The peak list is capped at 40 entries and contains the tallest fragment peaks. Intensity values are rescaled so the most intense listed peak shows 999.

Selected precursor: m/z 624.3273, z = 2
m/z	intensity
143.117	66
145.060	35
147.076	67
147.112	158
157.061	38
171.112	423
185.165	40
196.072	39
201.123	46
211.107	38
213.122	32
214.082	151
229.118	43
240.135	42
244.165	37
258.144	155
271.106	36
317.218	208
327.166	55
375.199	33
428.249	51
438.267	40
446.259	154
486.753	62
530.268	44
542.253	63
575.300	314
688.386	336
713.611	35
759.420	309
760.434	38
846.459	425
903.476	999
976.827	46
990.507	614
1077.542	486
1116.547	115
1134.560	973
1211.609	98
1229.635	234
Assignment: LGSSGSALEEGIK
Match confidence: high
Mods: none
Mass error: -0.4 ppm
Share of listed intensity explained: 85%
Backbone bonds with an ion: 11 of 12
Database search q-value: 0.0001
Protein match: LIM domain and actin-binding protein 1 (LIMA1, Q9UHB6)
Organism: Homo sapiens
Observed mass: 1246.640 Da
Termini: one end was not made by the enzyme
Order not shown by the fragments: G11-I12
Ions assigned: {"143.12": "a2", "145.06": "internal GS", "147.11": "y1", "171.11": "b2", "240.14": "b3-H2O", "258.14": "b3", "317.22": "y3", "327.17": "b4-H2O", "428.25": "y4-H2O", "446.26": "y4", "486.75": "y10-H2O++", "530.27": "y11-H2O++", "542.25": "b7-H2O", "575.30": "y5", "688.39": "y6", "759.42": "y7", "846.46": "y8", "903.48": "y9", "990.51": "y10", "1077.54": "y11", "1116.55": "y12-H2O", "1134.56": "y12"}

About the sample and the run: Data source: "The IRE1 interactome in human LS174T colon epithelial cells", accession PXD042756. The sample comes from Homo sapiens. Recorded for this sample: strain: LS174T; material: colon epithelial cell line. The sample was digested using trypsin. Instrument = Q Exactive. Processing: isotope clusters collapsed and converted to charge 1; other peaks left as measured.